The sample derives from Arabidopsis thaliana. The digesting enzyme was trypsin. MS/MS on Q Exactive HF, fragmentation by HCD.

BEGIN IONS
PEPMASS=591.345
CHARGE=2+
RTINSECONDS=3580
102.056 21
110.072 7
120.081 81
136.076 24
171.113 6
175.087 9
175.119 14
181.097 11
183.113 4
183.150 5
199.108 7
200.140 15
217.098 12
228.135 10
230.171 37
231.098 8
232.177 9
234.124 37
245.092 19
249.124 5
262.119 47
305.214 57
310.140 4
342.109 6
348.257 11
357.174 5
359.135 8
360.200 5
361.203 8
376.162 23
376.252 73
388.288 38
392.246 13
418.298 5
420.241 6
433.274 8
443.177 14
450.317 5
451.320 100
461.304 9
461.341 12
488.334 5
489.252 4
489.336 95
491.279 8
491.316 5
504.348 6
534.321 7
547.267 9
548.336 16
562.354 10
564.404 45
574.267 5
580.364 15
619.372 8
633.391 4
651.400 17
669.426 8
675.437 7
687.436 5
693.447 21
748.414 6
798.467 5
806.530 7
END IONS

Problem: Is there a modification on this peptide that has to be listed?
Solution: Yes. To be listed: a TMTpro tag on K7.

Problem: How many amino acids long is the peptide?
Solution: 7 residues.

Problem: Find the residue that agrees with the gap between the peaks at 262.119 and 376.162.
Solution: Here the gap is 114.043, a match for asparagine (N) with its residue mass of 114.043.

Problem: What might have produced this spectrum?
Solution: NFNLEIK[TMTpro]
ID confidence: 0.99

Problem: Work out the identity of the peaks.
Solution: 451.320 y1 +K[TMTpro], 564.404 y2 +I, 693.447 y3 +E, 806.530 y4 +L, 534.321 y6(2+) +FN, 262.119 b2 +NF, 376.162 b3 +N, 675.437 y3-H2O, 245.092 b2-NH3, 359.135 b3-NH3, 234.124 a2, 357.174 internal NLE, 102.056 imm. E, 120.081 imm. F, 305.214 whole tag

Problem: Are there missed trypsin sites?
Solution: Count: 0.

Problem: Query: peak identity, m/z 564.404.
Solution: The signal at m/z 564.404 corresponds to y2, namely the last 2 residues (IK), charge 1+.